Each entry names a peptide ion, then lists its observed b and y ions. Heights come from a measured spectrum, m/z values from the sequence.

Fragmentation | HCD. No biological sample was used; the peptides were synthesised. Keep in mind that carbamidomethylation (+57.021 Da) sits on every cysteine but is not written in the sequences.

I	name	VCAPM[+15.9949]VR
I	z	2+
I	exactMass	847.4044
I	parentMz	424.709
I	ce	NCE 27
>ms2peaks
175.119: 3% "y1"
259.641: 8% "y4^2"
260.106: 40% "b2"
274.187: 1% "y2"
295.160: 2% "y5^2"
331.143: 7% "b3"
375.175: 17% "y6^2"
421.223: 2% "y3"
518.276: 80% "y4"
589.313: 100% "y5"
749.343: 43% "y6"
END

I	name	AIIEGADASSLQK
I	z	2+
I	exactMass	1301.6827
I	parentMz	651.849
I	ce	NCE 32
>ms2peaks
147.113: 5% "y1"
185.128: 74% "b2"
275.171: 9% "y2"
298.213: 22% "b3"
388.255: 8% "y3"
427.255: 4% "b4"
475.287: 13% "y4"
484.277: 1% "b5"
503.246: 1% "y10^2"
559.788: 4% "y11^2"
562.320: 17% "y5"
616.330: 1% "y12^2"
633.357: 22% "y6"
748.384: 25% "y7"
819.421: 14% "y8"
876.442: 100% "y9"
1005.485: 68% "y10"
1118.569: 32% "y11"
END

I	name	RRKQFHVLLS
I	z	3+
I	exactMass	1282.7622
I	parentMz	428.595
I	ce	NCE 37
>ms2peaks
106.050: 8% "y1"
110.071: 12% "imm H"
219.134: 7% "y2"
358.719: 2% "b5^2"
427.249: 100% "b6^2"
476.783: 66% "b7^2"
533.325: 23% "b8^2"
589.867: 2% "b9^2"
716.431: 4% "b5"
853.490: 3% "b6"
END